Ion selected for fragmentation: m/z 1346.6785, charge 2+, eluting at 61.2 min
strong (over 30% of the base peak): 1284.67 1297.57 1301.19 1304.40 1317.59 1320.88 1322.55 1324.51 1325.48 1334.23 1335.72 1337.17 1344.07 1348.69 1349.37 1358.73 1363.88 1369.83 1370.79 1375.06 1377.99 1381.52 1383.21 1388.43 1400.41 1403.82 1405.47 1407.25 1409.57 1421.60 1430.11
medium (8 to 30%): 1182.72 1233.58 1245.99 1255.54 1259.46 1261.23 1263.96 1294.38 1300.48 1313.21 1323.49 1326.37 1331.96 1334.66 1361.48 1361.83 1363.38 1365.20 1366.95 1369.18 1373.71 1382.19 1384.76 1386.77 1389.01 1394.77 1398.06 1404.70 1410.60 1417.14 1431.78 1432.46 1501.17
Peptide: LSNLYGFSFMEPSVLESLSTLETK, tentative, 60%
Peak annotations: 1403.82 -> y13 | 1404.70 -> y13 isotope | 1386.77 -> b12 or y13-NH3

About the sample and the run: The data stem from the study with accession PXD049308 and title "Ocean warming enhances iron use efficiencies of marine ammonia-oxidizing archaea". The biological source of the sample is Nitrosopumilus maritimus SCM1. Mid-exponential cells; proteins extracted by modified bead-beating method, trypsin digested; LC-MS/MS on Dionex nanoLC coupled to Thermo Orbitrap Fusion. Conditions of this sample: strain: SCM1; material: whole cells; medium: trace metal clean medium with 1 mM ammonia. Digestion was done with trypsin. These spectra were measured on Orbitrap Fusion. Low-resolution MS/MS; allow 0.5 m/z on fragment masses.